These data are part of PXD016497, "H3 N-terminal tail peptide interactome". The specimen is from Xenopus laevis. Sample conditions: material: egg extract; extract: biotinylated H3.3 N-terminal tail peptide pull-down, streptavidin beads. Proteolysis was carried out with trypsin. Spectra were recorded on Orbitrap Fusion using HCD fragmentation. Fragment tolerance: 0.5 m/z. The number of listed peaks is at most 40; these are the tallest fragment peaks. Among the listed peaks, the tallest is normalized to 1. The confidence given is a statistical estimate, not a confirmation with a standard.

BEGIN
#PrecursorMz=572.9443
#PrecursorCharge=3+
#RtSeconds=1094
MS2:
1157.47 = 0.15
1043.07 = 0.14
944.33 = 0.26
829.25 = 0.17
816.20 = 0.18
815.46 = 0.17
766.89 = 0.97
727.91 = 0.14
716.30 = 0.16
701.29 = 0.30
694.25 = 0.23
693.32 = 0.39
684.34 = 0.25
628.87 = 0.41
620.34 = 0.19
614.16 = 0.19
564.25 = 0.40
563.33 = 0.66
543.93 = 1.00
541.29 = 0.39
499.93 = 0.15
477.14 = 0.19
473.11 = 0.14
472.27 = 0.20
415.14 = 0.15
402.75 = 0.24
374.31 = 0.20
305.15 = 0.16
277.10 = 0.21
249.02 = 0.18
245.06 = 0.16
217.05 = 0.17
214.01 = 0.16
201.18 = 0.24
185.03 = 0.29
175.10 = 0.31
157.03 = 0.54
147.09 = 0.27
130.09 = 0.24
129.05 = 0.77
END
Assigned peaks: 147.09 -> y1 | 305.15 -> y3 | 477.14 -> y5 | 614.16 -> y6 | 701.29 -> y7 | 829.25 -> y8 | 415.14 -> y8²⁺ | 277.10 -> y8³⁺ | 944.33 -> y9 | 1157.47 -> y11 | 628.87 -> y12²⁺ | 693.32 -> y13²⁺ | 766.89 -> y14²⁺ | 815.46 -> y15²⁺ | 185.03 -> b2 | 129.05 -> y1-H2O | 217.05 -> y2-NH3 | 499.93 -> b9-H2O²⁺ | 157.03 -> a2 | 684.34 -> y13-H2O²⁺ or y7-NH3
Hits:
1. SPFEVNVDKSHGDASK	very strong
Error: -0.2 ppm
Matched intensity: 53%
Bonds covered: 12 of 15
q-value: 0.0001